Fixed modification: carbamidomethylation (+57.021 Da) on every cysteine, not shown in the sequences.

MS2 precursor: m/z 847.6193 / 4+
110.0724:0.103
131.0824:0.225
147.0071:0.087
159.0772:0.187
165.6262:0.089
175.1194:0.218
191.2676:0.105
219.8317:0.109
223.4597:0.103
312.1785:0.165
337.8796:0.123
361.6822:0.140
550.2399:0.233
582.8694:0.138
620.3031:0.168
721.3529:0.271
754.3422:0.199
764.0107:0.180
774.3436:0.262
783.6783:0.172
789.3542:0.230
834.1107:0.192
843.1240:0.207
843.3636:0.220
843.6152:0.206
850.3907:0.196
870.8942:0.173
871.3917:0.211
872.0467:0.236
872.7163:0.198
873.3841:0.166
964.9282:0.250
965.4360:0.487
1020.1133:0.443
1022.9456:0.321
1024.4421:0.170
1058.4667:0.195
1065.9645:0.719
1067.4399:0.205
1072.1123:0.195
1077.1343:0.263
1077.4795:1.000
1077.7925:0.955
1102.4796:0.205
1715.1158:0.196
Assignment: GTGDSERAPGGGGSASDSTYAHGNGYQETGGGHHR
Confidence in the match: good, 90%
Next best: nothing close
Mods: none | Chemical formula: C135H199N49O55 | Theoretical neutral mass: 3386.4281 Da | Mass error: +5.9 ppm | Explained intensity: 49% | Residues whose order the peaks leave open: G1-T2, G3-A8, S14-A15, S16-D17, S18-T19, A21-Q27, G30-H33
What each peak is:
110.0724  Imm-H
131.0824  a2
159.0772  b2
175.1194  y1
312.1785  y2
550.2399  b13++
620.3031  y6
721.3529  y7
774.3436  b8
789.3542  y15++
843.1240  parent-H2O++++
843.3636  parent-NH3++++
843.6152  parent-NH3++++ isotope
850.3907  y8
870.8942  y16++
871.3917  b9
872.0467  y27+++
964.9282  y18++
965.4360  y18++ isotope
1024.4421  b12-H2O
1065.9645  y20++
1077.1343  y33+++

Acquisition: Species sampled: Homo sapiens. Proteins were proteolysed with trypsin. The technique used to fragment the peptides was HCD.